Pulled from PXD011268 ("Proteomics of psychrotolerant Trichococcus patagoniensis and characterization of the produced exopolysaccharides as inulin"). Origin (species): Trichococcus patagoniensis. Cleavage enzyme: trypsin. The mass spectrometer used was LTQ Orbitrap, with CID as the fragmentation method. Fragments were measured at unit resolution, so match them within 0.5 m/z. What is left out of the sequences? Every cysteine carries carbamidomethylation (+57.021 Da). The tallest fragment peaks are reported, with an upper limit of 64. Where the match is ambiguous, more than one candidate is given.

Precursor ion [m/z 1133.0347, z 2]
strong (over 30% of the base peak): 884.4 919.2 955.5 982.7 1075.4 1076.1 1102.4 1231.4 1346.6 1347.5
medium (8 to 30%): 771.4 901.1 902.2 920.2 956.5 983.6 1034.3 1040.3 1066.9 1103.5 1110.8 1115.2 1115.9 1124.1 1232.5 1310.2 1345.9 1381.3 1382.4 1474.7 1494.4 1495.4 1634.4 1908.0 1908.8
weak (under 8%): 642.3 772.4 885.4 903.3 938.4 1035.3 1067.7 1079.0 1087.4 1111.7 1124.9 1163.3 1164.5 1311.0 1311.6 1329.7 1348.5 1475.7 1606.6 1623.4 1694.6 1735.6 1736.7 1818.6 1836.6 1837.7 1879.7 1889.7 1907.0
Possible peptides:
#1 DADRLAELAFEDQCTTANPK (99%)
Mods: only the fixed ones
Calculated mass: 2264.0379 Da
Explained intensity: 82%
Backbone bonds with an ion: 16 of 19
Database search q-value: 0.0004
Order not fixed by the main ion series: R4-L5, N18-K20
Interpreted peaks: y17(2+) 982.7, b12 1346.6, y19(2+) 1075.4, y8 919.2, b9 955.5, b11 1231.4, b12+i 1347.5, b10 1102.4, b8 884.4, b7 771.4, y13 1494.4, y9 1034.3, b17 1908.0, y8-NH3 902.2, y8+i 920.2, y12 1381.3, y11 1310.2, b11+i 1232.5, b17+i 1908.8, b10+i 1103.5, b13 1474.7, y13+i 1495.4, precursor-H2O(2+) 1124.1, b9+i 956.5, b14 1634.4, y12+i 1382.4, y18(2+) 1040.3, b8+i 885.4, a17 1879.7, b7+i 772.4, b13+i 1475.7, y10 1163.3, y11+i 1311.0, b15+i 1736.7, y15 1694.6, b15 1735.6, b17-H2O 1889.7, b16+i 1837.7, y9+i 1035.3, b6 642.3, b16 1836.6, y10+i 1164.5, y8-NH3+i 903.3, b16-H2O 1818.6, b9-NH3 938.4